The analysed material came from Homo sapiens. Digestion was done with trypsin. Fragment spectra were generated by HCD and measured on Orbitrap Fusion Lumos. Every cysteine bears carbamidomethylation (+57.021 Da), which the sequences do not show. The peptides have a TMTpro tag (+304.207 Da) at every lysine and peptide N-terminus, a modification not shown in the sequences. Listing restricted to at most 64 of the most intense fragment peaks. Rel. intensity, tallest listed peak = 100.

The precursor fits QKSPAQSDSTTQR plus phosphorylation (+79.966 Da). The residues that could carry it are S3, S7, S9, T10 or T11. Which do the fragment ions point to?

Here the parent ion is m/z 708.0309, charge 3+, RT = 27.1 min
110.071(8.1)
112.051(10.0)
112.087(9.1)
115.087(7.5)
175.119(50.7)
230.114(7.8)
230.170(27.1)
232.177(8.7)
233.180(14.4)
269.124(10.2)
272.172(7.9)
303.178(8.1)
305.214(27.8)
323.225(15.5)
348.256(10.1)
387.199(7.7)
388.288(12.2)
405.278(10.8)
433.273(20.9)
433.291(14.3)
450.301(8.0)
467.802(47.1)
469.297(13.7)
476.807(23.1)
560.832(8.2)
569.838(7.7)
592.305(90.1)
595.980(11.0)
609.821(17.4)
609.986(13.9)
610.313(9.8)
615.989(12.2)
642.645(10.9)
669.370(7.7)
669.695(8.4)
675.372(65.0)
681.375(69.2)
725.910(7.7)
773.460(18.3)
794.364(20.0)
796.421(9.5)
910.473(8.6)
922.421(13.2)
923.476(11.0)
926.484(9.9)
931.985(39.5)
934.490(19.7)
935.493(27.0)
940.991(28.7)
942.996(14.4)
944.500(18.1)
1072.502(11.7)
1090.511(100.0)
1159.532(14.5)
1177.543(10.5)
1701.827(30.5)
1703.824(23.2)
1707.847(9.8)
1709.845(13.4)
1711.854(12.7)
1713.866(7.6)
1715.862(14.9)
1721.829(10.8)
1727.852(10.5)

Result: site S3, QKS[+79.9663]PAQSDSTTQR. Modification at S3 explains y7 at 794.364, y8 at 922.421 and y10 at 1090.511; modification at S7 does not. It is S3, and not S9, that fits y5 at 592.305, y7 at 794.364 and y10 at 1090.511. Placement on S3 fits y5 at 592.305, y7 at 794.364 and y10 at 1090.511; placement on T10 does not.

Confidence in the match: 0.99
Fragment annotation: [(175.119, "y1"), (303.178, "y2"), (592.305, "y5"), (794.364, "y7"), (922.421, "y8"), (1090.511, "y10"), (433.273, "b1"), (433.291, "b2^2"), (387.199, "y3-NH3"), (1072.502, "y10-H2O"), (1159.532, "y11-H3PO4"), (796.421, "y12-H3PO4^2"), (467.802, "b3-H3PO4^2"), (1701.827, "b10-NH3"), (405.278, "a1"), (675.372, "precursor-H3PO4^3"), (230.114, "internal TQ"), (112.087, "imm R-NH3"), (305.214, "tag ion")]